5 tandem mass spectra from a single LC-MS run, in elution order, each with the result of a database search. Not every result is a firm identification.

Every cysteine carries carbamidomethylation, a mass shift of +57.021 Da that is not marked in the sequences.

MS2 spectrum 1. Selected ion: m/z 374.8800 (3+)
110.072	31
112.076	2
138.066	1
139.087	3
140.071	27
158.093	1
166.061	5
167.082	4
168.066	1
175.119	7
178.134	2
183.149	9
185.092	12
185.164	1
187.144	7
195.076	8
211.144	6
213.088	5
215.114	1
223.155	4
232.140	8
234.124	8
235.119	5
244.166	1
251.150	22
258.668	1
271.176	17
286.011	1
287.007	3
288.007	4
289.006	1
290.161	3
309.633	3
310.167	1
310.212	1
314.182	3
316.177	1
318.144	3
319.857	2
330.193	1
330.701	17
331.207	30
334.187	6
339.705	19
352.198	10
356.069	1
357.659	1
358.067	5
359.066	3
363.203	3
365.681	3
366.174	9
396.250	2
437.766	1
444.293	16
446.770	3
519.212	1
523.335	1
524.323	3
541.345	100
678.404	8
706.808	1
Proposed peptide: Q(deam)TTLHPLVGR
Reliability: confident, 99%
Fragment assignments: immonium H at 110.072 | y1-NH3+ at 158.093 | y1+ at 175.119 | int. PL-CO at 183.149 | int. PL at 211.144 | b2-H2O+ at 213.088 | y2-NH3+ at 215.114 | int. LH-CO at 223.155 | y2+ at 232.140 | int. HP at 235.119 | int. LH at 251.150 | y5++ at 271.176 | int. PLV at 310.212 | y3-NH3+ at 314.182 | y3+ at 331.207 | int. TLH-H2O at 334.187 | y6++ at 339.705 | int. TLH at 352.198 | y7++ at 396.250 | y8-H2O++ at 437.766 | y4+ at 444.293 | y8++ at 446.770 | y5-NH3+ at 524.323 | y5+ at 541.345 | y6+ at 678.404

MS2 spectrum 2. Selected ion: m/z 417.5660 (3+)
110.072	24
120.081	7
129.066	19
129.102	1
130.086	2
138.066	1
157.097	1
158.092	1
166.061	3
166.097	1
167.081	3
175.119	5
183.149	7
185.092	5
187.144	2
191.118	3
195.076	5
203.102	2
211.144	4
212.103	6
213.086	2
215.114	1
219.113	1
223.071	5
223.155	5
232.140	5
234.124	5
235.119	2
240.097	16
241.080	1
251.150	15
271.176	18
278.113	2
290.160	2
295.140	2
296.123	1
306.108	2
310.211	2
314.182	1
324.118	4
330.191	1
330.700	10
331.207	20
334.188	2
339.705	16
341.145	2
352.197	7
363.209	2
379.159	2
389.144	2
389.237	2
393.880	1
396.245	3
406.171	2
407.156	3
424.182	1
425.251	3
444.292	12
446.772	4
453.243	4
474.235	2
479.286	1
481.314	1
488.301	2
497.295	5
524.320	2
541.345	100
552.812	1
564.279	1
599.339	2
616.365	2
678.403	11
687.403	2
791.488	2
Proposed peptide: Q(deam)QTTLHPLVGR
Reliability: possible, 50%
Competing matches: QQ(deam)TTLHPLVGR (possible, 50%)
These differ only in where the modification sits.
Fragment assignments (first sequence): immonium H at 110.072 | int. VG-CO at 129.102 | int. VG at 157.097 | y1-NH3+ at 158.092 | y1+ at 175.119 | int. PL-CO at 183.149 | int. TT-H2O at 185.092 | int. TT at 203.102 | int. PL at 211.144 | y2-NH3+ at 215.114 | int. LH-CO at 223.155 | y2+ at 232.140 | int. HP at 235.119 | b2-H2O+ at 240.097 | b2-NH3+ at 241.080 | int. LH at 251.150 | y5++ at 271.176 | int. PLV at 310.211 | y3-NH3+ at 314.182 | y3+ at 331.207 | int. TLH-H2O at 334.188 | y6++ at 339.705 | b3-H2O+ at 341.145 | int. TLH at 352.197 | y7++ at 396.245 | y4+ at 444.292 | y8++ at 446.772 | int. TTLH at 453.243 | y9++ at 497.295 | y5-NH3+ at 524.320 | y5+ at 541.345 | y10-NH3++ at 552.812 | y6+ at 678.403 | y7+ at 791.488

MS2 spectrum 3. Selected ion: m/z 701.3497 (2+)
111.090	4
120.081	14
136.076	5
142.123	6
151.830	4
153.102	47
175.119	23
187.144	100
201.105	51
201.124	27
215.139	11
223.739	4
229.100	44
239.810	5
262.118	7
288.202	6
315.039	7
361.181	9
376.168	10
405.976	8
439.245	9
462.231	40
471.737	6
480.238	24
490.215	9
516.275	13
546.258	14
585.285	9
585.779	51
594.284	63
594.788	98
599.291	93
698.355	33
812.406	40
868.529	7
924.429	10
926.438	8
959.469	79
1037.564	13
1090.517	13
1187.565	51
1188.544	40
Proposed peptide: TLPMFNVHTGER
Reliability: confident, 99%
Fragment assignments: immonium F at 120.081 | y1+ at 175.119 | a2+ at 187.144 | int. PM-CO at 201.105 | b2+ at 215.139 | int. PM at 229.100 | int. FN at 262.118 | y3+ at 361.181 | int. PMF at 376.168 | y4+ at 462.231 | y8++ at 480.238 | int. PMFN at 490.215 | y10-H2O++ at 585.285 | y10-NH3++ at 585.779 | y10++ at 594.284 | y5+ at 599.291 | y6+ at 698.355 | y7+ at 812.406 | y8+ at 959.469 | y9+ at 1090.517 | y10+ at 1187.565

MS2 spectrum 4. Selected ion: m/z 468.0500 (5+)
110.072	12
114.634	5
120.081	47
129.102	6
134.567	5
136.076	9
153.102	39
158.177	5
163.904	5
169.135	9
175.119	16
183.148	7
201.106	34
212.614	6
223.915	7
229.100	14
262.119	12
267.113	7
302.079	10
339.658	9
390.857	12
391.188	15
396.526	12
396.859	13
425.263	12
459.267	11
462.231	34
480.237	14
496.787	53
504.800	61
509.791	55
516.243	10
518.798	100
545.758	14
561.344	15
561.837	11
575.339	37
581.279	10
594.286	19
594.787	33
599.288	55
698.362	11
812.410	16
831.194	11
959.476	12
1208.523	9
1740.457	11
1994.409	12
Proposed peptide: REVPRPLSTLPMFNVHTGER
Reliability: probable, 90%
Fragment assignments: immonium H at 110.072 | immonium F at 120.081 | y1+ at 175.119 | int. PM-CO at 201.106 | int. PM at 229.100 | int. FN at 262.119 | y10+++ at 396.526 | y10+++ isotope at 396.859 | b8-H2O++ at 459.267 | y4+ at 462.231 | y8++ at 480.237 | b9-H2O++ at 509.791 | b9++ at 518.798 | y9++ at 545.758 | b10++ at 575.339 | y5-H2O+ at 581.279 | y10++ at 594.286 | y5+ at 599.288 | y6+ at 698.362 | y7+ at 812.410 | y8+ at 959.476

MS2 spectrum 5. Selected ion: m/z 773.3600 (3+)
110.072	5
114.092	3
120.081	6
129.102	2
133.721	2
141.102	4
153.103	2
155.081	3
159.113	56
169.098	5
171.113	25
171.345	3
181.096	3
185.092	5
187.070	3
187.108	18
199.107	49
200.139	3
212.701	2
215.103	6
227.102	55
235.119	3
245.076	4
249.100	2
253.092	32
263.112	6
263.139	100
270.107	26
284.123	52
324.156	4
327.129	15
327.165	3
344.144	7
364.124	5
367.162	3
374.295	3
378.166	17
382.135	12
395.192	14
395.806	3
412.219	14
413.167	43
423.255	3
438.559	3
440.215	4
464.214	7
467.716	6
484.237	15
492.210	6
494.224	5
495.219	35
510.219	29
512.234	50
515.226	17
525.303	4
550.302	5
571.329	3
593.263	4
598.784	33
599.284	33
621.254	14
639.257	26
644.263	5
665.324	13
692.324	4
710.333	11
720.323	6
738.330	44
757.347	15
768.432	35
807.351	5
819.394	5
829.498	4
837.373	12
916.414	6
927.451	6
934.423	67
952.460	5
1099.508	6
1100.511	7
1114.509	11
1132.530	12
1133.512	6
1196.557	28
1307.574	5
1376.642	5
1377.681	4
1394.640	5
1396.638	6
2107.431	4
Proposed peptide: SVPEPADEVPTPGDGILEHDPF
Reliability: probable, 85%
Fragment assignments: immonium H at 110.072 | immonium F at 120.081 | a2+ at 159.113 | b2-H2O+ at 169.098 | b2+ at 187.108 | y2+ at 263.139 | int. PGD at 270.107 | int. PAD at 284.123 | int. PEP at 324.156 | int. PGDG at 327.129 | int. DEV at 344.144 | int. EHD-H2O at 364.124 | y3+ at 378.166 | int. EHD at 382.135 | b4-H2O+ at 395.192 | int. EPAD at 413.167 | int. PGDGI at 440.215 | int. LEHD at 495.219 | int. PEPAD at 510.219 | int. PADEV at 512.234 | y4+ at 515.226 | y11++ at 598.784 | y11++ isotope at 599.284 | int. PEPADE at 639.257 | y5+ at 644.263 | y6+ at 757.347 | b8-H2O+ at 807.351 | y8+ at 927.451 | y10+ at 1099.508 | y10+ isotope at 1100.511 | y11+ at 1196.557 | y13-H2O+ at 1376.642 | y13+ at 1394.640

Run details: Taxon: Homo sapiens. The peptide ions were fragmented by HCD.